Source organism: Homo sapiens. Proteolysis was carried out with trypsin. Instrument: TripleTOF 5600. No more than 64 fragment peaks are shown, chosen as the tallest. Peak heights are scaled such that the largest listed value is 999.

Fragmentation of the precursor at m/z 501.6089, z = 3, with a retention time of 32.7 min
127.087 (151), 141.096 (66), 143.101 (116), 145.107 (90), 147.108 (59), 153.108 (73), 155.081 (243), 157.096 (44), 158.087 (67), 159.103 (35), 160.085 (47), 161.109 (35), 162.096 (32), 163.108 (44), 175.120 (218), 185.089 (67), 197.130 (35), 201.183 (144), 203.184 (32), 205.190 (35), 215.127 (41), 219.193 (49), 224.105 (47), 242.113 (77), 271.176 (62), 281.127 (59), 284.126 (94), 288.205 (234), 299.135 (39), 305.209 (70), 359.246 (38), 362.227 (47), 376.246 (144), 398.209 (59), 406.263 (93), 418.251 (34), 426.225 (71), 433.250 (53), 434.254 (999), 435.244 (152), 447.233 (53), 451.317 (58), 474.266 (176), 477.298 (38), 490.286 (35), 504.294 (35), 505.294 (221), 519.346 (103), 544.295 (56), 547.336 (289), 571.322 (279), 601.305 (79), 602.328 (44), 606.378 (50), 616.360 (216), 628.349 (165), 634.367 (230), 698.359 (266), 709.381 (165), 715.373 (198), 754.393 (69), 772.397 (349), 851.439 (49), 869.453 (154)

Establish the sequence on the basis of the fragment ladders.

Converting the precursor at m/z 501.6089 (3+) to neutral mass gives 1501.805 Da.

y ladder, starting at 19.018 for water plus a proton, read from the C-terminus:
y1 175.120: +156.102 = R
y2 288.205: +113.085 = L/I
y? 474.266: +186.061 = maybe W, or A + D, or E + G; order not shown
y? 571.322: +97.056 = P
y? 628.349: +57.027 = G
y? 715.373: +87.024 = S
y? 772.397: +57.024 = G
y? 869.453: +97.056 = P
Step from the final y ion to the whole peptide (MH+): 633.36 = an unassigned stretch

b series (read from the N-terminus; start 1.007, a proton):
b1 434.254: +433.247 = E with the terminal +304.21
b2 547.336: +113.082 = L/I
b3 634.367: +87.031 = S

Reading, N- to C-terminus: [iTRAQ8plex]-ELSPGSGP<186.061>LR (unresolved stretches are given as masses). I and L are not distinguished.

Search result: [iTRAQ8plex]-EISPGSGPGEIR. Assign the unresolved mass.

- GE: calculated 186.064, observed 186.061
Its calculated mass is 1501.804 Da, and the precursor gives 1501.805.

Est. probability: 99%
Ion assignments: 127.087 int(PG-CO) | 155.081 int(PG) | 175.120 y1 | 224.105 int(SPG-H2O) | 242.113 int(SPG) | 271.176 y2-NH3 | 284.126 int(PGE) | 288.205 y2 | 299.135 int(PGSG) | 406.263 a1 | 426.225 y9-H2O(2+) | 434.254 b1 | 474.266 y4 | 519.346 a2 | 547.336 b2 | 571.322 y5 | 606.378 a3 | 616.360 b3-H2O | 628.349 y6 | 634.367 b3 | 698.359 y7-NH3 | 715.373 y7 | 754.393 y8-H2O | 772.397 y8 | 851.439 y9-H2O | 869.453 y9